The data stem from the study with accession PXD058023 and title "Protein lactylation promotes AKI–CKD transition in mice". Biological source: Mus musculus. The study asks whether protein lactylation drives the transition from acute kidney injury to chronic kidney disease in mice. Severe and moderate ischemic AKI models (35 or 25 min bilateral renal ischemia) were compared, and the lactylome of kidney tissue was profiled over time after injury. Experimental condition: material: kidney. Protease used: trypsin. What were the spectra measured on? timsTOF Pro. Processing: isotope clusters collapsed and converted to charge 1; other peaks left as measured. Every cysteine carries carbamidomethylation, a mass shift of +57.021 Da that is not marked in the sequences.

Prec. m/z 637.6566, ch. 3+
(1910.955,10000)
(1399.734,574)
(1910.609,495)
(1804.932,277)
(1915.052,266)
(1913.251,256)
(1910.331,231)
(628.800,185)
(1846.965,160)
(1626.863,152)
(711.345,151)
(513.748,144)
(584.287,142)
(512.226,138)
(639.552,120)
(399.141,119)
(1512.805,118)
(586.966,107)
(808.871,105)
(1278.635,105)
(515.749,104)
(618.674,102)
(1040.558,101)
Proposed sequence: M(ox)HNIPVYK(hib)EITHGNR
P(correct): 40%
Other candidates: -
Measured neutral mass: 1909.948 Da
Peaks accounted for: 1910.955 precursor, 1399.734 y_11, 1626.863 y_13, 584.287 y_5, 512.226 b_4, 399.141 b_3, 1512.805 y_12, 1040.558 y_8